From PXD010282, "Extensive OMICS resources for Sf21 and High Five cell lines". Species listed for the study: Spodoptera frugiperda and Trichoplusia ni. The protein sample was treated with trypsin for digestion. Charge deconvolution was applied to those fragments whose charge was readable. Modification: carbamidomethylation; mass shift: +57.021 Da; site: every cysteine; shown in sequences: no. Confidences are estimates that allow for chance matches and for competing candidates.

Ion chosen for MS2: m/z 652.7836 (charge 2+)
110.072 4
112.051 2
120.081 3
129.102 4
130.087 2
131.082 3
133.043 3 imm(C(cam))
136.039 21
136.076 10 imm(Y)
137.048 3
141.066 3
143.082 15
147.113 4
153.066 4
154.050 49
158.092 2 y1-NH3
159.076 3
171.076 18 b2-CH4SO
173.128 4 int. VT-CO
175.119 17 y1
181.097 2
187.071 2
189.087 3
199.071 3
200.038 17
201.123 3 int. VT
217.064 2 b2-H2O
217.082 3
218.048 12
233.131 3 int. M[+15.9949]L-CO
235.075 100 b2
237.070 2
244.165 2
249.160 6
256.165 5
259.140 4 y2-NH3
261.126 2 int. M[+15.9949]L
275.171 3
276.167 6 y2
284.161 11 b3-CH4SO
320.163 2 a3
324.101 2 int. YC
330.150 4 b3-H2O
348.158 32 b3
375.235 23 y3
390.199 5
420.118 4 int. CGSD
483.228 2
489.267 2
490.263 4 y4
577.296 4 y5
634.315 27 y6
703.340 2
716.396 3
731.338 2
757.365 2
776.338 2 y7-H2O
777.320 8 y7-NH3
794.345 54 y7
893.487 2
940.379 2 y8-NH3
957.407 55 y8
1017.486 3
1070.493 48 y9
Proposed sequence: SM[+15.9949]LYCGSDVTR
ID confidence: firm
Molecular formula: C52H85N15O20S2 | Calculated mass: 1303.5537 Da | Precursor mass error: -0.8 ppm | Bonds covered: 9 of 10 | Observed mass: 1303.553 Da